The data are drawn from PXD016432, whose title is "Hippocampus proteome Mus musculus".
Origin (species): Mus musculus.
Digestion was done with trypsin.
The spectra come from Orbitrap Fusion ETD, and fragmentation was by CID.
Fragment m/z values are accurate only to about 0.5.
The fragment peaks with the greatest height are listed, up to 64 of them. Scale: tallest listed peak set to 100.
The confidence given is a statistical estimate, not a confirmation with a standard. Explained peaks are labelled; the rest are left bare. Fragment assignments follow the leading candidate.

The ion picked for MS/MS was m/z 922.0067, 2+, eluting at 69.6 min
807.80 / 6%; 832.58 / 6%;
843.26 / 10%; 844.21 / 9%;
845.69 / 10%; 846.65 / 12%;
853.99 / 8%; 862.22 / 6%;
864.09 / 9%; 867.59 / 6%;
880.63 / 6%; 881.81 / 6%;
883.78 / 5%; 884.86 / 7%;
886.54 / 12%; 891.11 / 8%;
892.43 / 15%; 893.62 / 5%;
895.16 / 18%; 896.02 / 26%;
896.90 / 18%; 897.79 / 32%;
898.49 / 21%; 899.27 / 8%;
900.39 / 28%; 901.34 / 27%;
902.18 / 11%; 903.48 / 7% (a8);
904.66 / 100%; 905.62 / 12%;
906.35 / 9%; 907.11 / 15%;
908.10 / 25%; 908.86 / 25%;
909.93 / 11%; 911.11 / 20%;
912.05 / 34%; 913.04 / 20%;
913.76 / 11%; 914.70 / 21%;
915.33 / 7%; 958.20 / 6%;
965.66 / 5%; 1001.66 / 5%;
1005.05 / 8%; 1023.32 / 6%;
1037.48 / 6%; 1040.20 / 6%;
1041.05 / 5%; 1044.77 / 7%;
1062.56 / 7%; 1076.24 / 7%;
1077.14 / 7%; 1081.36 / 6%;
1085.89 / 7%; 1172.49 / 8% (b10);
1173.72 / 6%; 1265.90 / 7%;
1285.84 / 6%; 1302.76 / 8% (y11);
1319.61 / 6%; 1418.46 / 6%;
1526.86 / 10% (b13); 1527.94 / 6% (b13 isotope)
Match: [+43.0058]-NNGVLFENQLLQIGLK
Match probability: 30%
Also possible: none
Neutral mass: 1841.999 Da